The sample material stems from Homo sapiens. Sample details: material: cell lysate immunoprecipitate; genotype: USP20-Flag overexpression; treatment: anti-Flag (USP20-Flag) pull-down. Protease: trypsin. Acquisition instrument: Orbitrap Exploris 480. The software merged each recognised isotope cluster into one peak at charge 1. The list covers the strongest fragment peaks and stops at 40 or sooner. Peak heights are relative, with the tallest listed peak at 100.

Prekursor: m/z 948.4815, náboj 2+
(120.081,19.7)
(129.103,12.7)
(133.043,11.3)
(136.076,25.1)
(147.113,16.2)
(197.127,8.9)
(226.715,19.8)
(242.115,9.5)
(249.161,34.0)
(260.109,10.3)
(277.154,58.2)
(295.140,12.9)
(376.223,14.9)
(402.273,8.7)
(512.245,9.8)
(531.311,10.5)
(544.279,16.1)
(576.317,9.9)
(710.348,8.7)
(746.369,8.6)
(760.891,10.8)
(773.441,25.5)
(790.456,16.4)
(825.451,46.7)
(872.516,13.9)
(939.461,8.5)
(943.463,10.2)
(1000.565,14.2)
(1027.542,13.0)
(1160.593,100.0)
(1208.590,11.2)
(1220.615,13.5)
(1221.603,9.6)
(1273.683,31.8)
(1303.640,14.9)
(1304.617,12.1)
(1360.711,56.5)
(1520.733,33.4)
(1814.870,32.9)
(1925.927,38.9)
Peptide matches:
  LYVC[Carbamidomethyl]SIC[Carbamidomethyl]QVEIEALAK (confidence 99%)
Modifications: carbamidomethylation on C4 and carbamidomethylation on C7
Precursor error: -2.5 ppm
Explained intensity: 56%
Backbone bonds with an ion: 11 of 15
Protein's organism: Homo sapiens
Observed mass: 1894.948 Da
Order not fixed by the main ion series: L1-Y2, E10-I11, A13-A15
Annotated peaks: {"y1-18": 129.10, "Imm-C(cam)": 133.04, "Imm-Y": 136.08, "y1": 147.11, "a2": 249.16, "b2": 277.15, "b3": 376.22, "y4": 402.27, "y5": 531.31, "y7": 773.44, "y8": 872.52, "y9": 1000.57, "y10": 1160.59, "y11": 1273.68, "y12": 1360.71, "y13": 1520.73}